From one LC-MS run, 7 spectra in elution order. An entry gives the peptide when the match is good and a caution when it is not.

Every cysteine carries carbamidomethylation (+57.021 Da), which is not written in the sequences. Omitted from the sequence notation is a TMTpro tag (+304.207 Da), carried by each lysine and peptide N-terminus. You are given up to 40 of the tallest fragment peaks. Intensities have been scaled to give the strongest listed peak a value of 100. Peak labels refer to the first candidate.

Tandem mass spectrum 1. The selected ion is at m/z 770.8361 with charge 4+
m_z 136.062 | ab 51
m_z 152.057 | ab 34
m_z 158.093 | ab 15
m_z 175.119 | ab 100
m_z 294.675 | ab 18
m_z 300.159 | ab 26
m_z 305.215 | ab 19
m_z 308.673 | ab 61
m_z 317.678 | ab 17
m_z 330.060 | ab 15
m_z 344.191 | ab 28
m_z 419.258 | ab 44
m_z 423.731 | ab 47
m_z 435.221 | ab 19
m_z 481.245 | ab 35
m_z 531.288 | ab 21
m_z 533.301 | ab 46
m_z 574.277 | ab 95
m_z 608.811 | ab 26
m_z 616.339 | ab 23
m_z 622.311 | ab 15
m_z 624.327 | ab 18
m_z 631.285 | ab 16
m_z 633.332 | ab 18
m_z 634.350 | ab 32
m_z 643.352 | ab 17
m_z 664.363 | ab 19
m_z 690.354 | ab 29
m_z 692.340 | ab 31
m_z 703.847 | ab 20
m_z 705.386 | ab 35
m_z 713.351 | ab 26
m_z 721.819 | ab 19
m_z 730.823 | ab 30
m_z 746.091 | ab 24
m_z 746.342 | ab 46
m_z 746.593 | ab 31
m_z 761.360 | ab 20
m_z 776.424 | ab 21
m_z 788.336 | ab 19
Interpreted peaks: {"175.119": "y1+", "423.731": "y9++", "435.221": "y13+++", "419.258": "b1+", "533.301": "b2+", "634.350": "b3+", "705.386": "b4+", "776.424": "b5+", "158.093": "y1-NH3+", "616.339": "b3-H2O+", "746.091": "precursor-H3PO4++++", "305.215": "whole tag", "746.342": "precursor-H3PO4++++ M+1", "746.593": "precursor-H3PO4++++ M+2"}
Candidate: NNTAADT[Phospho]EDEESDGEDRGGGTSGVRR isolated at M+1
Match probability: 0.50
Other candidates: NNTAADTEDEES[Phospho]DGEDRGGGTSGVRR isolated at M+1 - 0.30; something unlisted - 0.20

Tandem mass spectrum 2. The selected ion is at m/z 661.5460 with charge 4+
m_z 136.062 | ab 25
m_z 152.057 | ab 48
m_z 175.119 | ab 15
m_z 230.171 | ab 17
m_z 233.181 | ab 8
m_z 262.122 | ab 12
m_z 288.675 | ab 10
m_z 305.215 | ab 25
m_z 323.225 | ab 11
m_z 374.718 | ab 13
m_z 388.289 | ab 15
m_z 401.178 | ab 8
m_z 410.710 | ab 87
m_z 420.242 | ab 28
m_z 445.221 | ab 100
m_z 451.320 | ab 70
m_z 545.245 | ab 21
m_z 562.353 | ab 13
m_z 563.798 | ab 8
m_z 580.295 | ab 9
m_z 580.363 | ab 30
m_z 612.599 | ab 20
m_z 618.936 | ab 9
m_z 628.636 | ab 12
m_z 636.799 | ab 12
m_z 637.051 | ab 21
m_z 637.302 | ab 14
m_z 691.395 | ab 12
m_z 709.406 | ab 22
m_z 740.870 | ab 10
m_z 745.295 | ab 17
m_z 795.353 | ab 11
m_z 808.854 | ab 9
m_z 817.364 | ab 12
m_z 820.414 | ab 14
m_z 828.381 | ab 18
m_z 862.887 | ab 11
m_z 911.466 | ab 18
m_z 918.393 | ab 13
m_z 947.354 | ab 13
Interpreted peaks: {"451.320": "y1+", "580.363": "y2+", "709.406": "y3+", "911.466": "y5+", "828.381": "y11++", "420.242": "b1+", "288.675": "b2++", "820.414": "b4+", "410.710": "b4++", "562.353": "y2-H2O+", "691.395": "y3-H2O+", "862.887": "y12-H3PO4++", "445.221": "b5-H3PO4++", "817.364": "b11-H3PO4++", "918.393": "b13-H3PO4++", "636.799": "precursor-H3PO4++++", "401.178": "internal RED", "745.295": "internal PERCSD", "305.215": "whole tag", "637.051": "precursor-H3PO4++++ M+1", "637.302": "precursor-H3PO4++++ M+2"}
Candidate: DREDS[Phospho]PERCSDSDEEK isolated at M+1
Match probability: 0.99
Formula: C89[13C]14H167N26[15N]4O46PS
Residues the ladder does not order: E3-D4, P6-D11, S12-D13

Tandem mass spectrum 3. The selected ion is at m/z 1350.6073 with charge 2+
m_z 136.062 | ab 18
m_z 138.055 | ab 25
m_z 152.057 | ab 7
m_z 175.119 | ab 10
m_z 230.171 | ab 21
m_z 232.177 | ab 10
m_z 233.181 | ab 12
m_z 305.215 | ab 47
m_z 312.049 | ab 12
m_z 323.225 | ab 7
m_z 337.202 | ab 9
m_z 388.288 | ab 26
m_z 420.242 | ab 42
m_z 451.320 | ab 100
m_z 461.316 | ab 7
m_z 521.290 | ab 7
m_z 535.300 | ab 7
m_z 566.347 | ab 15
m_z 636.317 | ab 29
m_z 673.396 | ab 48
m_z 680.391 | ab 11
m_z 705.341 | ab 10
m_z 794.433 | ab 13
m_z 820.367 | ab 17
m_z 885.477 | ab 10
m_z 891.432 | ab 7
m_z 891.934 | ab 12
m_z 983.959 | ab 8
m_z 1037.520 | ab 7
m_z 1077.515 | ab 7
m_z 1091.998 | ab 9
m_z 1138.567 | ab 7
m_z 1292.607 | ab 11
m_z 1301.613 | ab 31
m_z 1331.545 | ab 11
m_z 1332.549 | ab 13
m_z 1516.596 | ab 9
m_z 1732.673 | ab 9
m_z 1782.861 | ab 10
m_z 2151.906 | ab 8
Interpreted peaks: {"451.320": "y1+", "566.347": "y2+", "680.391": "y3+", "794.433": "y4+", "1037.520": "y7+", "1138.567": "y8+", "891.432": "y14++", "420.242": "b1+", "521.290": "b2+", "636.317": "b3+", "1331.545": "b9+", "705.341": "b4-H3PO4+", "820.367": "b5-H3PO4+", "305.215": "whole tag", "891.934": "y14++ M+1", "1332.549": "b9+ M+1"}
Candidate: DTDS[Phospho]DREAGTETGGENNDK isolated at M+1
Match probability: 0.99
Formula: C91[13C]14H170N27[15N]4O49P
Residues the ladder does not order: S4-D5, R6-G9, T10-E11, G13-E15

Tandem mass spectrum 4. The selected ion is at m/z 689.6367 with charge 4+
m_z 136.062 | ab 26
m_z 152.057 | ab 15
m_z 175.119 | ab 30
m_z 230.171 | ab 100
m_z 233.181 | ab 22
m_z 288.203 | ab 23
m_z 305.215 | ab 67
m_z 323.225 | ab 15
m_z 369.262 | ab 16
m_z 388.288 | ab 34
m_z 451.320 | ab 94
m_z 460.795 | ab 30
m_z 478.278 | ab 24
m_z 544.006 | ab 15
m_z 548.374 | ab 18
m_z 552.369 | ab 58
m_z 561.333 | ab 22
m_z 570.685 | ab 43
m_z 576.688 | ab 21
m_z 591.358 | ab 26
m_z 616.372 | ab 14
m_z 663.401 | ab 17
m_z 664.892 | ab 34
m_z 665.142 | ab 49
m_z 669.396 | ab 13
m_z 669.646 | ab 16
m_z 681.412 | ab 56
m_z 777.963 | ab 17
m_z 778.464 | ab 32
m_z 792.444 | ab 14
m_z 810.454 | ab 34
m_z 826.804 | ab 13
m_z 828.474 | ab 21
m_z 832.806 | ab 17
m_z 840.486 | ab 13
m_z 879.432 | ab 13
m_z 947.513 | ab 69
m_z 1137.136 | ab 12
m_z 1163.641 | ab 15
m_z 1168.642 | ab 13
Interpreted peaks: {"451.320": "y1+", "552.369": "y2+", "681.412": "y3+", "810.454": "y4+", "947.513": "y5+", "369.262": "b1++", "663.401": "y3-H2O+", "792.444": "y4-H2O+", "460.795": "b3-H3PO4++", "664.892": "precursor-H3PO4++++", "305.215": "whole tag", "665.142": "precursor-H3PO4++++ M+1"}
Candidate: KS[Phospho]NLKEDHEETK isolated at M+1
Match probability: 0.99
Formula: C92[13C]28H201N22[15N]8O39P
Residues the ladder does not order: S2-D7

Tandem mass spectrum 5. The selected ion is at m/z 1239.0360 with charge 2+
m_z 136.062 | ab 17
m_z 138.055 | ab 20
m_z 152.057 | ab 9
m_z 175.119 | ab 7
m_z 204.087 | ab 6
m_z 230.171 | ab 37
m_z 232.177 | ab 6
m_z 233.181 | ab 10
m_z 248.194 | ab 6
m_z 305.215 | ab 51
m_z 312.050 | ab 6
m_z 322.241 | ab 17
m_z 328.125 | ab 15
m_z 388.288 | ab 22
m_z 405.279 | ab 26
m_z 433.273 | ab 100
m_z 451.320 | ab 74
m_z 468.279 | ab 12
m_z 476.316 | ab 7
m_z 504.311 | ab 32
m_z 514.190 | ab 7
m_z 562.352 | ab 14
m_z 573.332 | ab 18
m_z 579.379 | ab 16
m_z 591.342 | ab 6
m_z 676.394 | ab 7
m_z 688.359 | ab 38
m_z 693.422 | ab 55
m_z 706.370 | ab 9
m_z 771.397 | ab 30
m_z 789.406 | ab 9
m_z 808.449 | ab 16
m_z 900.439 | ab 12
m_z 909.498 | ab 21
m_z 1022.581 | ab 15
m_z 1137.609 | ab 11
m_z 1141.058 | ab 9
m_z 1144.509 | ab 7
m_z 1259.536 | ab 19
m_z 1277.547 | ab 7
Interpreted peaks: {"175.119": "y1+", "468.279": "y3+", "789.406": "b5-H2O+", "305.215": "whole tag"}
Candidate: SDRGSESS[Phospho]DTDDEELRHR isolated at M+2
Match probability: 0.15
Other candidates: S[Phospho]DRGSESSDTDDEELRHR isolated at M+2 - 0.10; SDRGSESSDT[Phospho]DDEELRHR isolated at M+2 - 0.10; SDRGS[Phospho]ESSDTDDEELRHR isolated at M+2 - 0.10; something unlisted - 0.55

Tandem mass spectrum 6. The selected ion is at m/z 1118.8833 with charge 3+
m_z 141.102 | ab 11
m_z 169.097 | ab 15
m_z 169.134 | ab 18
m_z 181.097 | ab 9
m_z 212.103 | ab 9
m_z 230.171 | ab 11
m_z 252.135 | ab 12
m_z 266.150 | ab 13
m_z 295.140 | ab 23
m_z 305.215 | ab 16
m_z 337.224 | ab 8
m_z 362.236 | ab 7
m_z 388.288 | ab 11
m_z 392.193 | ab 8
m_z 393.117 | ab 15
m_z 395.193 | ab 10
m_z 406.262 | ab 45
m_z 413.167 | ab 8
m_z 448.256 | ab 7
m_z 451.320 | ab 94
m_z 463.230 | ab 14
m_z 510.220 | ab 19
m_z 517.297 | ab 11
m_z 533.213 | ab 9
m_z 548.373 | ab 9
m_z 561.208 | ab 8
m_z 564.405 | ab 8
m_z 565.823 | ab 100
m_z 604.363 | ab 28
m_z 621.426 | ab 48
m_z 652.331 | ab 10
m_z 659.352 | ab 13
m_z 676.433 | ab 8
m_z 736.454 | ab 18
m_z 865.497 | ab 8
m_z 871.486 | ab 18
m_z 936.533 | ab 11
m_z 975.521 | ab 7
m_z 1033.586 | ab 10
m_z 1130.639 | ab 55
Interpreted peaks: {"451.320": "y1+", "564.405": "y2+", "621.426": "y3+", "736.454": "y4+", "865.497": "y5+", "936.533": "y6+", "1033.586": "y7+", "517.297": "y7++", "1130.639": "y8+", "565.823": "y8++", "406.262": "b1+", "604.363": "b3+", "871.486": "b6-H3PO4+", "141.102": "internal PA-CO", "169.097": "internal PA", "212.103": "internal PN", "266.150": "internal PAP", "393.117": "internal PNT[Phospho]", "395.193": "internal PPAE", "413.167": "internal PAED", "510.220": "internal PPAED", "561.208": "internal PNT[Phospho]PA", "305.215": "whole tag"}
Candidate: TPTPST[Phospho]PGDTQPNT[Phospho]PAPVPPAEDGIK isolated at M+1
Match probability: 0.40
Other candidates: TPTPS[Phospho]TPGDTQPNT[Phospho]PAPVPPAEDGIK isolated at M+1 - 0.20; TPTPST[Phospho]PGDT[Phospho]QPNTPAPVPPAEDGIK isolated at M+1 - 0.15; TPTPS[Phospho]TPGDT[Phospho]QPNTPAPVPPAEDGIK isolated at M+1 - 0.05; something unlisted - 0.20

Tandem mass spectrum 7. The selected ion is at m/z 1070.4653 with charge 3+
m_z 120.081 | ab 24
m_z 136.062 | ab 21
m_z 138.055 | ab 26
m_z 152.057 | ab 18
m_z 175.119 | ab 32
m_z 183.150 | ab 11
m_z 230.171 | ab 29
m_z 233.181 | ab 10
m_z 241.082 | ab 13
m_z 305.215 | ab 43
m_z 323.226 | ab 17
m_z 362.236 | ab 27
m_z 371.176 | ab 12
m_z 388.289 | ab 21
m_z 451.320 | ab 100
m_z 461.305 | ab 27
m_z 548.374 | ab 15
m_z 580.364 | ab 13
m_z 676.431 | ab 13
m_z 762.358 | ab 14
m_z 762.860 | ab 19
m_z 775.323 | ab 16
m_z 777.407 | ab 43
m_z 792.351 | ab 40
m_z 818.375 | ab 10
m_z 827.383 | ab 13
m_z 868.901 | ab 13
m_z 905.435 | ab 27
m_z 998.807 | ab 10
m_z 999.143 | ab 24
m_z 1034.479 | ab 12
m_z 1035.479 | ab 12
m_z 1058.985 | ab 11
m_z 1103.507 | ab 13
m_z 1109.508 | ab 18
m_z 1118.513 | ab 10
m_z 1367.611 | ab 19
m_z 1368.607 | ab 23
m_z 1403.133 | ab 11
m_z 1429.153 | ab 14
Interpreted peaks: {"175.119": "y1+", "792.351": "y6+", "905.435": "y7+", "1034.479": "y8+", "1367.611": "y11+", "762.358": "y12++", "362.236": "b1+", "461.305": "b2+", "777.407": "b5+", "775.323": "y6-NH3+", "818.375": "y13-NH3++", "371.176": "internal PLC", "120.081": "immonium F", "305.215": "whole tag", "762.860": "y12++ M+1", "1035.479": "y8+ M+1", "1368.607": "y11+ M+1"}
Candidate: GVSNDTS[Phospho]S[Phospho]LETERGFEELPLCSCR isolated at M+2
Match probability: 0.20
Other candidates: GVSNDT[Phospho]S[Phospho]SLETERGFEELPLCSCR isolated at M+2 - 0.20; GVSNDTS[Phospho]SLET[Phospho]ERGFEELPLCSCR isolated at M+2 - 0.15; GVSNDT[Phospho]SS[Phospho]LETERGFEELPLCSCR isolated at M+2 - 0.15; something unlisted - 0.30

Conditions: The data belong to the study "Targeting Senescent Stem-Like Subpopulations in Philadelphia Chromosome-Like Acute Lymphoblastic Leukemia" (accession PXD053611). The sample originates from Mus musculus. The study looks for mechanisms of therapeutic escape in CRLF2-rearranged Ph-like acute lymphoblastic leukemia patient-derived xenografts treated in vivo with the JAK inhibitor ruxolitinib. Leukemia cells harvested at five treatment timepoints from two xenograft models were combined in one TMT16 phosphoproteomics pool. The pool was fractionated, and each run is one fraction. Sample conditions: run type: fraction series; material: leukemia cells from xenograft; health: CRLF2-rearranged Ph-like B-cell acute lymphoblastic leukemia; treatment: ruxolitinib in vivo; extract: TiO2 phosphopeptide enrichment; mixed channels: ruxolitinib 0, 3, 7, 28, 56 days in two xenograft models; fraction: 4. Digestion was done with trypsin. Precursors were fragmented using HCD; instrument: Q Exactive HF.